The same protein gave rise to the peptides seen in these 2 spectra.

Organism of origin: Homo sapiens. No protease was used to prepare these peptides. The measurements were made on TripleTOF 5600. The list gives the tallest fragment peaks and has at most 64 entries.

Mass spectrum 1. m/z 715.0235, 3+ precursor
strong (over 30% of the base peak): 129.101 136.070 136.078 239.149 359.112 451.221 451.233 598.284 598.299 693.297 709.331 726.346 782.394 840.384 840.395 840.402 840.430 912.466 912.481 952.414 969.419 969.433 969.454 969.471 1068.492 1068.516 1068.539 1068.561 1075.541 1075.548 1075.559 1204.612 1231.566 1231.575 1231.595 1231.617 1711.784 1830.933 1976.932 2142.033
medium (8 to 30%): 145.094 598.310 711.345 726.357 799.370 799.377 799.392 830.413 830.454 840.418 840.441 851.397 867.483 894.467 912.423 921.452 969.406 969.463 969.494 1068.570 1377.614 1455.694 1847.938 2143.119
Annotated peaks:
451.23	y3
598.30	y4
726.36	y5
840.40	y6
969.43	y7
1068.52	y8
1231.58	y9
799.39	b7
912.48	b8
1075.54	b9
952.41	y7-NH3
239.15	b2-H2O
894.47	b8-H2O
1830.93	b15-H2O
136.08	Imm-Y
Top hit: QKDENLALYVENQFREF [confident]

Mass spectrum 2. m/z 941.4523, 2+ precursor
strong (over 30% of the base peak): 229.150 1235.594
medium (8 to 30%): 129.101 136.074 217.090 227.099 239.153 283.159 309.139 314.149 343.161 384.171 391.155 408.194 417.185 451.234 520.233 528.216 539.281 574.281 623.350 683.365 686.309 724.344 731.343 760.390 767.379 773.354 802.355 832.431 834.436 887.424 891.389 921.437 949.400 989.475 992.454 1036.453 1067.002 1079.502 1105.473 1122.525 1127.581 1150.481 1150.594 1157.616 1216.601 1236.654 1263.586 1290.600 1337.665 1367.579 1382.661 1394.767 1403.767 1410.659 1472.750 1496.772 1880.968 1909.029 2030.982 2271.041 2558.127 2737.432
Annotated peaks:
229.15	y2
731.34	b6
802.36	b7
949.40	b8
1036.45	b9
1150.48	b10
1263.59	b11
1410.66	b12
724.34	y14-H2O++
921.44	a8
1235.59	a11
1382.66	a12
Top hit: (ac)-MDQARSAFSNLFGGEPL [confident]

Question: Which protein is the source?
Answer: Transferrin receptor protein 1 (TFRC, P02786).

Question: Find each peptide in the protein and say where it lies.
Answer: MDQARSAFSNLFGGEPL (2-18), QKDENLALYVENQFREF (160-176).

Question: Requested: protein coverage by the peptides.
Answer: The covered part amounts to 34 of 760 residues (4%).